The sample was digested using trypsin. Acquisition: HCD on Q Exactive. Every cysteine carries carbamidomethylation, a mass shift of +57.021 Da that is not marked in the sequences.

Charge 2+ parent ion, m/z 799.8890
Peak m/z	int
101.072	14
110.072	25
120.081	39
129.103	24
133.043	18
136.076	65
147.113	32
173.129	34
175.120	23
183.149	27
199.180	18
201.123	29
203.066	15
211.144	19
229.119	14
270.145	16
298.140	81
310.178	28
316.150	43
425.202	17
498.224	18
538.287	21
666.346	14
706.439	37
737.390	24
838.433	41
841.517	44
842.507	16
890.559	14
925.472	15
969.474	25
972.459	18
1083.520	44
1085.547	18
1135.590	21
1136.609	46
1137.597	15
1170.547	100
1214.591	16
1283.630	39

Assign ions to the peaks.
147.113 is y1; 310.178 is y2; 425.202 is y3; 538.287 is y4; 666.346 is y5; 737.390 is y6; 838.433 is y7; 969.474 is y8; 1083.520 is y9; 1170.547 is y10; 1283.630 is y11; 203.066 is b2; 316.150 is b3; 129.103 is y1-H2O; 298.140 is b3-H2O; 173.129 is internal-SI-CO; 201.123 is internal-SI; 229.119 is internal-LD; 101.072 is imm(Q); 136.076 is imm(Y)

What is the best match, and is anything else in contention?
1. DSILSNMTAQLDYK, probability 99%

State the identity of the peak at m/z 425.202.
Peak m/z 425.202 -> y3: the last 3 residues (DYK), charge 1+.

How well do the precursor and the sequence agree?
The error is -1.5 ppm, given a calculated m/z of 799.8902.

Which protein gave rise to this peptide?
Trifunctional enzyme subunit alpha, mitochondrial (HADHA, A0A8V0YB61, Gallus gallus), residues 456 to 469 (shared; other genes: 1).

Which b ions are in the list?
b2 and b3.